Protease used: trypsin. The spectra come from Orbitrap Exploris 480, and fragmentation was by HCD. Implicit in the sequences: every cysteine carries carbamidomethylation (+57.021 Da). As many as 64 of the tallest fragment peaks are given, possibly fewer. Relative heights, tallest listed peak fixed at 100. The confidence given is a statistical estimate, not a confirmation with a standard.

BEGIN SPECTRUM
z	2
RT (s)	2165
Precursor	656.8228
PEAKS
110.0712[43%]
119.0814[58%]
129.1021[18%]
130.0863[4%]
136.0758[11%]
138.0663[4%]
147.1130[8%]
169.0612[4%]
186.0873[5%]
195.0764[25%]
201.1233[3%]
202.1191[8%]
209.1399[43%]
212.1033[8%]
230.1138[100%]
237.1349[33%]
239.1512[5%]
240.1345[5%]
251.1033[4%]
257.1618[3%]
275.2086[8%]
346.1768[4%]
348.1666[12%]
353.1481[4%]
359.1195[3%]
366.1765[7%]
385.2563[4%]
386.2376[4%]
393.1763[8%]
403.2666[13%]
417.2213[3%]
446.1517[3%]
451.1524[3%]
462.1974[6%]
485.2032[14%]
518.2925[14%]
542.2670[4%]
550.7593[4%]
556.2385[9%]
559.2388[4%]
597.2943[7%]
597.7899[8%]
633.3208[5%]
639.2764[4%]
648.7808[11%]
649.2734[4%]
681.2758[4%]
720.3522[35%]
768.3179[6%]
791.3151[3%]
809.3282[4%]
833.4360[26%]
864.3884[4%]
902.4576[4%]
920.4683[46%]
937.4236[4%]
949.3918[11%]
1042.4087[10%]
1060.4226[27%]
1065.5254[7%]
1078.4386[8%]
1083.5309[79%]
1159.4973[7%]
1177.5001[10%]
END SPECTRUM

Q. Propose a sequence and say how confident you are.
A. TQYSLSDDQKK - near certain, 99%

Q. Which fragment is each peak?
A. {"129.1021": "y1-H2O", "130.0863": "y1-NH3", "136.0758": "imm Y", "147.1130": "y1", "201.1233": "internal SL", "202.1191": "a2", "212.1033": "b2-H2O", "230.1138": "b2", "251.1033": "internal YS", "257.1618": "internal QK", "275.2086": "y2", "359.1195": "internal DDQ", "385.2563": "y3-H2O", "386.2376": "y3-NH3", "393.1763": "b3", "403.2666": "y3", "417.2213": "y7++", "446.1517": "internal SDDQ", "462.1974": "b4-H2O", "518.2925": "y4", "542.2670": "y9++", "597.2943": "y10-H2O++", "597.7899": "y10-NH3++", "633.3208": "y5", "720.3522": "y6", "833.4360": "y7", "902.4576": "y8-H2O", "920.4683": "y8", "1065.5254": "y9-H2O", "1083.5309": "y9"}

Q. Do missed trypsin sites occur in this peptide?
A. 1 missed: after K10.